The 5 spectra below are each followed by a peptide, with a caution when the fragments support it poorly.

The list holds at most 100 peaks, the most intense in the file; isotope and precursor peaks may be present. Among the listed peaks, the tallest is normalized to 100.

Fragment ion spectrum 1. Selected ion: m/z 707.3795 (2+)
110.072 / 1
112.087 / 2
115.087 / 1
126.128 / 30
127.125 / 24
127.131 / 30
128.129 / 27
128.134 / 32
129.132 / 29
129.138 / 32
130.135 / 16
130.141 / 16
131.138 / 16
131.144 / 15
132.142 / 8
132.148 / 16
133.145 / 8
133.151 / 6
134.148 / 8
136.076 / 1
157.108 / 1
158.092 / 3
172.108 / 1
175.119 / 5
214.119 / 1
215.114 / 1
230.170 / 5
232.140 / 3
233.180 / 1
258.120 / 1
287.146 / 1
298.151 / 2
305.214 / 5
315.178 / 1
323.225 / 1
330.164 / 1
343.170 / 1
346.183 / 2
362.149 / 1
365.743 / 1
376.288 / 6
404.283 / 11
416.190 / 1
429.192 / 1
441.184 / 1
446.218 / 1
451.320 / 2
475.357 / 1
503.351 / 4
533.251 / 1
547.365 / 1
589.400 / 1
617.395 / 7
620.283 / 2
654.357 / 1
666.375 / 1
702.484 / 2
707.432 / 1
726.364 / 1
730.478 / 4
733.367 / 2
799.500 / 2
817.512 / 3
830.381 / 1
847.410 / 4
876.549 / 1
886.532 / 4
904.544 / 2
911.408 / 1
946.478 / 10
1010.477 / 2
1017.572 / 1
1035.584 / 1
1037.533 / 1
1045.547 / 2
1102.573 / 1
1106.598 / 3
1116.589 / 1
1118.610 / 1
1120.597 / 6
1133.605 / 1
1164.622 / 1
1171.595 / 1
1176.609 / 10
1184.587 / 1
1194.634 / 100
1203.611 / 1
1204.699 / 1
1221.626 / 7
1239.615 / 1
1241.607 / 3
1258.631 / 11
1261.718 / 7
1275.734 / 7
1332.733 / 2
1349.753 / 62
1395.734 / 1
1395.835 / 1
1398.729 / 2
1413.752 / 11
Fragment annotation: y1 +R 175.119, y2 +G 232.140, y8 911.408, y9 +V 1010.477, b1 +[TMTpro]-V 404.283, b2 +V 503.351, b3 +N 617.395, b4 +I 730.478, b5 +S 817.512, b6 +S 904.544, y1-H2O 157.108, y1-NH3 158.092, y2-NH3 215.114, y4-CH4SO 446.218, y5-CH4SO 533.251, y6-CH4SO 620.283, y7-CH4SO 733.367, y8-CH4SO 847.410, y9-CH4SO 946.478, b5-H2O 799.500, b6-H2O 886.532, b8-CH4SO 1118.610, b9-H2O 1221.626, a1 376.288, a2 475.357, a3 589.400, a4 702.484, a6 876.549, prec 1413.752, imm. R-NH3 112.087, cleaved tag 305.214, reporter ion 126.128, reporter ion 127.125, reporter ion 127.131, reporter ion 128.129, reporter ion 128.134, reporter ion 129.132, reporter ion 129.138, reporter ion 130.135, reporter ion 130.141, reporter ion 131.138, reporter ion 131.144, reporter ion 132.142, reporter ion 132.148, reporter ion 133.145, reporter ion 133.151, reporter ion 134.148
Proposed peptide: [TMTpro]-VVNISSM[Oxidation]MGR (about even, 50%) or [TMTpro]-VVNISSMM[Oxidation]GR (about even, 45%)
Measured neutral mass: 1412.744 Da

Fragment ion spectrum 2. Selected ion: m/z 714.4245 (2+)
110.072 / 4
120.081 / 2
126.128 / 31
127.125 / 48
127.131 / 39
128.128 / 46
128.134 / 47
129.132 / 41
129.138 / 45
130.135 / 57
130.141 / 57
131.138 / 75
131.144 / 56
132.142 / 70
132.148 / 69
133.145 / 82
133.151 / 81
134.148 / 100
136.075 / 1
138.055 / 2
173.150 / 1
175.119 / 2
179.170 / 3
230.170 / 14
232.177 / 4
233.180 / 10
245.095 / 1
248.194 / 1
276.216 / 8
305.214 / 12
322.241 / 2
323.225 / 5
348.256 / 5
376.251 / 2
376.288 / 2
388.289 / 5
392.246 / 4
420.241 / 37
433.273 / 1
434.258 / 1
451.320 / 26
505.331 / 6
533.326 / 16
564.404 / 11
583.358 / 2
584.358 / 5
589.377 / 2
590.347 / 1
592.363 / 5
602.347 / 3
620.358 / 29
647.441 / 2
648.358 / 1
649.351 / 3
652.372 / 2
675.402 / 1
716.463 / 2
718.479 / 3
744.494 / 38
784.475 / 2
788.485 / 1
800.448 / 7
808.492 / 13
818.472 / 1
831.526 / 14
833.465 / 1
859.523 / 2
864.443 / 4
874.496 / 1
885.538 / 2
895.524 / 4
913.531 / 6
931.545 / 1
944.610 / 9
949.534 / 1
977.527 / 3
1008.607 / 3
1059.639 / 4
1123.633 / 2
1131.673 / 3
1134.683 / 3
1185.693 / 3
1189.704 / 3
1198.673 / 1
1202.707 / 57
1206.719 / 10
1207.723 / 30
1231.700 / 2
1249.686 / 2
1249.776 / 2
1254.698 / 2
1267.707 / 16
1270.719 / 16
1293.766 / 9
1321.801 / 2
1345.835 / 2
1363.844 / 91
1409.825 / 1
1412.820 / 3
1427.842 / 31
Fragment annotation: y1 +K[TMTpro] 451.320, y2 +L 564.404, y4 +PM[Oxidation] 808.492, y5 +S 895.524, y6 +I 1008.607, b1 +[TMTpro]-D 420.241, b2 +I 533.326, b3 +S 620.358, b5 +PM[Oxidation] 864.443, b6 +L 977.527, y3-CH4SO 647.441, y4-CH4SO 744.494, y5-CH4SO 831.526, y6-CH4SO 944.610, b3-H2O 602.347, b5-CH4SO 800.448, b6-CH4SO 913.531, a1 392.246, a2 505.331, a3 592.363, a6 949.534, prec 1427.842, cleaved tag 305.214, reporter ion 126.128, reporter ion 127.125, reporter ion 127.131, reporter ion 128.128, reporter ion 128.134, reporter ion 129.132, reporter ion 129.138, reporter ion 130.135, reporter ion 130.141, reporter ion 131.138, reporter ion 131.144, reporter ion 132.142, reporter ion 132.148, reporter ion 133.145, reporter ion 133.151, reporter ion 134.148
Proposed peptide: [TMTpro]-DISPM[Oxidation]LK[TMTpro] (almost certain, 99%)
Explained intensity: 77%
Measured neutral mass: 1426.834 Da

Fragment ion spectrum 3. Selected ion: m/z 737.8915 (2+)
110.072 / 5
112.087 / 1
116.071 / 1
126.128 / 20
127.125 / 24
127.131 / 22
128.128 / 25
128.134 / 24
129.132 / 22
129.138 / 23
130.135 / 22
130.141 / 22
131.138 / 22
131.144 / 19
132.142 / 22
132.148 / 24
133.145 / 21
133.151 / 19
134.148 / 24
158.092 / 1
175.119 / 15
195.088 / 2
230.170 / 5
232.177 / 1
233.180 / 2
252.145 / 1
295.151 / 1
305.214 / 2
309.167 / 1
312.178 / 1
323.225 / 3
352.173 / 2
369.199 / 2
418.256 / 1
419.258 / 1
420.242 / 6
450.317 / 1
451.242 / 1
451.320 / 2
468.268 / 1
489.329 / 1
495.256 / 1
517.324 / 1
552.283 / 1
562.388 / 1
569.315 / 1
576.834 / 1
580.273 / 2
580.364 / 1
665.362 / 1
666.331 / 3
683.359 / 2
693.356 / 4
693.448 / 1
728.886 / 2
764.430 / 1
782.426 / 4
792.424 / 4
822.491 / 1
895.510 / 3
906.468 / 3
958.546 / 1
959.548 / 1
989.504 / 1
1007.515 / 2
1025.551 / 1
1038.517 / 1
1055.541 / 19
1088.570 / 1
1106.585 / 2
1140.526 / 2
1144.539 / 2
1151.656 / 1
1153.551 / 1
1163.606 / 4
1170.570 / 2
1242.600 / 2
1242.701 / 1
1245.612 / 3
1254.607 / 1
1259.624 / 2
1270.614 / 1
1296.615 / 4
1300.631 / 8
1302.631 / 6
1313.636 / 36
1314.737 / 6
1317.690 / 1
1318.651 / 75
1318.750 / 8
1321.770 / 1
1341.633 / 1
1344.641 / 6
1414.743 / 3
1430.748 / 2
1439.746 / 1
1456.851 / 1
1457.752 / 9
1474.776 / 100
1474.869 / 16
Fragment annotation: y1 +R 175.119, y2 +H 312.178, y3 +G 369.199, y4 +V 468.268, y5 +T 569.315, y6 +N 683.359, y7 +V 782.426, y8 +L 895.510, y9 +C[Carbamidomethyl] 1055.541, b1 +[TMTpro]-D 420.242, b2 +C[Carbamidomethyl] 580.273, b3 +L 693.356, b4 +V 792.424, b5 +N 906.468, b6 +T 1007.515, b7 +V 1106.585, b8 +G 1163.606, y1-NH3 158.092, y2-NH3 295.151, y3-NH3 352.173, y4-NH3 451.242, y6-NH3 666.331, y9-NH3 1038.517, b6-H2O 989.504, b7-H2O 1088.570, a2 552.283, a3 665.362, a4 764.430, prec-H2O 2+ 728.886, prec 1474.776, imm. H 110.072, imm. R-NH3 112.087, cleaved tag 305.214, reporter ion 126.128, reporter ion 127.125, reporter ion 127.131, reporter ion 128.128, reporter ion 128.134, reporter ion 129.132, reporter ion 129.138, reporter ion 130.135, reporter ion 130.141, reporter ion 131.138, reporter ion 131.144, reporter ion 132.142, reporter ion 132.148, reporter ion 133.145, reporter ion 133.151, reporter ion 134.148
Proposed peptide: [TMTpro]-DC[Carbamidomethyl]LVNTVGHR (almost certain, 99%)
Explained intensity: 71%
Measured neutral mass: 1473.768 Da

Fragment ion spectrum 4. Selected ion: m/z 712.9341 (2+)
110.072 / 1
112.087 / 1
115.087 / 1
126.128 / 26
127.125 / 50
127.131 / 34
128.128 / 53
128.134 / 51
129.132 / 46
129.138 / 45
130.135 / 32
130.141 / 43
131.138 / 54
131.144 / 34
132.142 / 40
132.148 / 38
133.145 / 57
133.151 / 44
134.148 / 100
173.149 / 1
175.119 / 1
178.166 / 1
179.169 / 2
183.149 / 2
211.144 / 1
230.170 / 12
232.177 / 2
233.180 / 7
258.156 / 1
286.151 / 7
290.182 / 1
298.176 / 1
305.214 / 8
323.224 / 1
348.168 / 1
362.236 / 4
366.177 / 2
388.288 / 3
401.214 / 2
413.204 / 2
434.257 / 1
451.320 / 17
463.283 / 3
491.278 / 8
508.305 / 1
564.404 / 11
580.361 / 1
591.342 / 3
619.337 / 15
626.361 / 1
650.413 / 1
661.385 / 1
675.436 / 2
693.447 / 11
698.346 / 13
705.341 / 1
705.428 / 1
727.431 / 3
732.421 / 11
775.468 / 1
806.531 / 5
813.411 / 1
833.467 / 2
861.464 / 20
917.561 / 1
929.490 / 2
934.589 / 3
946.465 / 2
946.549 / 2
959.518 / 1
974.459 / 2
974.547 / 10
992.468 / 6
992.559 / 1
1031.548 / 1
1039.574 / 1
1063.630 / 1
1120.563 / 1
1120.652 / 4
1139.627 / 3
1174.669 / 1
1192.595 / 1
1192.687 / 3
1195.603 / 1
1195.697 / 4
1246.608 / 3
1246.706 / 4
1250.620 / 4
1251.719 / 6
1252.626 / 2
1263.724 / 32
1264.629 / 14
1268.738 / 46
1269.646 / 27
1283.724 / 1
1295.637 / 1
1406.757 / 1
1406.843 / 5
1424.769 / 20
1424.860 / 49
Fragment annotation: y1 +K[TMTpro] 451.320, y2 +L 564.404, y3 +E 693.447, y4 +I 806.531, y5 +Q 934.589, y6 +E 1063.630, b1 +[TMTpro]-G 362.236, b2 +E 491.278, b3 +Q 619.337, b4 +I 732.421, b5 +E 861.464, b6 +L 974.547, y3-H2O 675.436, y5-NH3 917.561, a2 463.283, a3 591.342, a5 833.467, a6 946.549, prec 1424.860, cleaved tag 305.214, reporter ion 126.128, reporter ion 127.125, reporter ion 127.131, reporter ion 128.128, reporter ion 128.134, reporter ion 129.132, reporter ion 129.138, reporter ion 130.135, reporter ion 130.141, reporter ion 131.138, reporter ion 131.144, reporter ion 132.142, reporter ion 132.148, reporter ion 133.145, reporter ion 133.151, reporter ion 134.148
Proposed peptide: [TMTpro]-GEQIELK[TMTpro] (almost certain, 99%)
Explained intensity: 77%
Measured neutral mass: 1423.854 Da

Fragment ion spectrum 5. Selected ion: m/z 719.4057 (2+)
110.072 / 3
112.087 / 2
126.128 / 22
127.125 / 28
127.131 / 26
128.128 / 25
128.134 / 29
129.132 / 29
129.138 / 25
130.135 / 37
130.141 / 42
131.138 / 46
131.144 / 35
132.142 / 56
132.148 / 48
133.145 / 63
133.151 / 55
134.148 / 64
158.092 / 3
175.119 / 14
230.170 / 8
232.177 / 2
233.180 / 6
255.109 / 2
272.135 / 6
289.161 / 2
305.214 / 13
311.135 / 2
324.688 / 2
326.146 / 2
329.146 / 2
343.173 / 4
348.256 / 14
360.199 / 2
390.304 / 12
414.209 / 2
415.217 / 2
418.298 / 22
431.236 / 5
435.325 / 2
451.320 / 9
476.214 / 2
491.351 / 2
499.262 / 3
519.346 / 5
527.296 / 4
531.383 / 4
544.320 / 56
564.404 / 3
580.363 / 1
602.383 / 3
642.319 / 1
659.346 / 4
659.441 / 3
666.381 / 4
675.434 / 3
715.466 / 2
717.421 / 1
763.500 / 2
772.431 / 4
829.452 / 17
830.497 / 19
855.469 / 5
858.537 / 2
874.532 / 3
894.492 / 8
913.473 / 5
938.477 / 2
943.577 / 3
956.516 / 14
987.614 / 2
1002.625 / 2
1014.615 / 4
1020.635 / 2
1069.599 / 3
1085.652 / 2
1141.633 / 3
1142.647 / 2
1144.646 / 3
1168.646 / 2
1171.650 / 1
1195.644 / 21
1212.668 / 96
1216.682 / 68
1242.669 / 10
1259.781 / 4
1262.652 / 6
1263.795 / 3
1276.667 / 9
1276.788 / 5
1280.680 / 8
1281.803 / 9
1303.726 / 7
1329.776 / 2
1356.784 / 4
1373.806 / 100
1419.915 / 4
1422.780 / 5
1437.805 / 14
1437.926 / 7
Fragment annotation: y1 +R 175.119, y2 +N 289.161, y3 +A 360.199, y4 +A 431.236, y5 +I 544.320, y6 +D 659.346, y7 +L 772.431, b1 +[TMTpro]-L 418.298, b2 +T 519.346, b3 +M[Oxidation] 666.381, b5 +LD 894.492, y1-NH3 158.092, y2-NH3 272.135, y3-NH3 343.173, y4-NH3 414.209, y5-NH3 527.296, y6-NH3 642.319, y8-CH4SO 855.469, y9-CH4SO 956.516, b3-CH4SO 602.383, b4-CH4SO 715.466, b5-CH4SO 830.497, b6-CH4SO 943.577, b7-CH4SO 1014.615, b8-CH4SO 1085.652, a1 390.304, a2 491.351, prec 1437.805, imm. R-NH3 112.087, cleaved tag 305.214, reporter ion 126.128, reporter ion 127.125, reporter ion 127.131, reporter ion 128.128, reporter ion 128.134, reporter ion 129.132, reporter ion 129.138, reporter ion 130.135, reporter ion 130.141, reporter ion 131.138, reporter ion 131.144, reporter ion 132.142, reporter ion 132.148, reporter ion 133.145, reporter ion 133.151, reporter ion 134.148
Proposed peptide: [TMTpro]-LTM[Oxidation]LDIAANR (almost certain, 99%)
Explained intensity: 64%
Measured neutral mass: 1436.797 Da

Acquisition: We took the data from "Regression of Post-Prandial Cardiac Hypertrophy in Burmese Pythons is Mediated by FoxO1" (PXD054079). The analysed material came from Python bivittatus. Proteolysis: trypsin. The spectra were recorded on Q Exactive HF-X. Peaks come from MaxQuant's processed lists, in which most multiply charged fragments are given as 1+.